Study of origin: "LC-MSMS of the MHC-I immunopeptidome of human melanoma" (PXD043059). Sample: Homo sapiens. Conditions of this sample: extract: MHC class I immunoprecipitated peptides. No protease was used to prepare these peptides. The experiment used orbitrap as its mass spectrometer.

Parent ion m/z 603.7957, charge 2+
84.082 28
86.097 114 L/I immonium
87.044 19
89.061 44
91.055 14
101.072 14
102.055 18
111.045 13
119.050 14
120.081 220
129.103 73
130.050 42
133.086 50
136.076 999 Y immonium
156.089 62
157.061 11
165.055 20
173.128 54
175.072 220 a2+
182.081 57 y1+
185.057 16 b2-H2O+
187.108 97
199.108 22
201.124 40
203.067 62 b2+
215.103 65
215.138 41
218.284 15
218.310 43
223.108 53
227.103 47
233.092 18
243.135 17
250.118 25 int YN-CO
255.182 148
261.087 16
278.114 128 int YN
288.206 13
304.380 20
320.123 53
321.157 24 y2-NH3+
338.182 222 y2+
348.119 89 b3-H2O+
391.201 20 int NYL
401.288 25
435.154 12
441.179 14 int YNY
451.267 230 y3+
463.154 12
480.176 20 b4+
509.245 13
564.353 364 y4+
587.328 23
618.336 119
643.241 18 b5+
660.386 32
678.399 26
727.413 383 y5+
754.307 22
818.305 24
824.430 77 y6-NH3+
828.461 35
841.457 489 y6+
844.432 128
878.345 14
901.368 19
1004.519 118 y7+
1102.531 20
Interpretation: DSYNYLIRY, 99%
Modifications: none | Chemical formula: C56H79N13O17 | Theoretical neutral mass: 1205.5717 Da | Error: +4.3 ppm | Share of listed intensity explained: 66% | Bond coverage: 7 of 8 | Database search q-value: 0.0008 | Neutral mass: 1205.577 Da | Order taken from the database: D1-S2